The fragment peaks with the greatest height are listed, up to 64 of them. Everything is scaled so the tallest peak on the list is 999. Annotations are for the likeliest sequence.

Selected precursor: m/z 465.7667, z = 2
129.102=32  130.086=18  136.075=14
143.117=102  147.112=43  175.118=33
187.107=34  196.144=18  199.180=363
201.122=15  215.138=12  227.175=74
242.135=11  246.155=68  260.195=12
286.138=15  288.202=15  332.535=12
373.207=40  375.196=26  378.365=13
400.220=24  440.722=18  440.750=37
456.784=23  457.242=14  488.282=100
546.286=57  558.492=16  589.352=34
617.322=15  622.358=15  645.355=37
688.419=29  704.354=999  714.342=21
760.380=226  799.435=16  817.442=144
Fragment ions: 175.118 [y1 +R] | 246.155 [y2 +A] | 375.196 [y3 +E] | 488.282 [y4 +L] | 617.322 [y5 +E] | 704.354 [y6 +S] | 817.442 [y7 +L] | 227.175 [b2 +LL] | 799.435 [y7-H2O] | 400.220 [y7-H2O^2] | 199.180 [a2] | 201.122 [internal LS]
Best match: LLSELEAR
Certainty: almost certain, 99%
Mods: none
Monoisotopic mass: 929.5182 Da
Share of listed intensity explained: 67%
Cleavages seen: 7 of 7
Neutral mass: 929.519 Da

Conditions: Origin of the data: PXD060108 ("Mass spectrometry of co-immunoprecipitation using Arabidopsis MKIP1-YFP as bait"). The specimen is from Arabidopsis thaliana. Experimental condition: strain: Col-0; extract: anti-YFP co-immunoprecipitate. The proteins underwent trypsin digestion. Instrument | Q Exactive. Peaks come from MaxQuant's processed lists, in which most multiply charged fragments are given as 1+.